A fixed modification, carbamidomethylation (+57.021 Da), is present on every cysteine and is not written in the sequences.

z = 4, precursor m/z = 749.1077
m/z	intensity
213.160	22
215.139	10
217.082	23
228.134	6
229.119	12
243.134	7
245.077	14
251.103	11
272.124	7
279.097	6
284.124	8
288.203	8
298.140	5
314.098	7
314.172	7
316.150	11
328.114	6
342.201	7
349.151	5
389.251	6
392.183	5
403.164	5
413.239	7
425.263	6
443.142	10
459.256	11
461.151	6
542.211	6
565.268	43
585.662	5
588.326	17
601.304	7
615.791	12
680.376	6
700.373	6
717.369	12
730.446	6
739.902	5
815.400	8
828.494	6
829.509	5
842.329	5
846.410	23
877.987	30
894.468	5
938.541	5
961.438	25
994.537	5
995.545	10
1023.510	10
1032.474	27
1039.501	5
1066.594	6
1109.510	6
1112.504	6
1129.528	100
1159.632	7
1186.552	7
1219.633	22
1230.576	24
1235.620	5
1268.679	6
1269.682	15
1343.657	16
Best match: VLEAMGVDYIDESEVLTPADEEYHLR
Confidence: 0.99
Not ruled out: none found
Molecular formula: C131H201N31O47S; Calculated mass: 2992.4012 Da; Precursor mass error: +0.2 ppm; Intensity explained: 69%; Cleavages seen: 16 of 25; Organism: Staphylococcus aureus; Order taken from the database: V1-L2, M5-G6, Y9-V15, L25-R26
Labelled peaks:
b2 213.160
int LT 215.139
int ES 217.082
int ID 229.119
int LE 243.134
int DE 245.077
int DY-CO 251.103
int GVD 272.124
int DY 279.097
int PAD 284.124
y2 288.203
int SEV-H2O 298.140
int LEA 314.172
int SEV 316.150
b3 342.201
int DYI 392.183
int MGVD 403.164
b4 413.239
y3 425.263
int DESE 461.151
int PADEE 542.211
y9++ 565.268
y4 588.326
b6 601.304
y10++ 615.791
b7 700.373
y5 717.369
b8 815.400
y6 846.410
y7 961.438
y8 1032.474
y9-NH3 1112.504
y9 1129.528
y10 1230.576
y11 1343.657

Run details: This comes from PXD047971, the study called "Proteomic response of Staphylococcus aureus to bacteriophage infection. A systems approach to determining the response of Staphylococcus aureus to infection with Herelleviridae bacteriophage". The sample was obtained from Staphylococcus aureus. The sample: strain: SA191REV (sequence type 239); material: cells; medium: LB. Proteolysis was carried out with trypsin. Mass spectrometer: Q Exactive HF.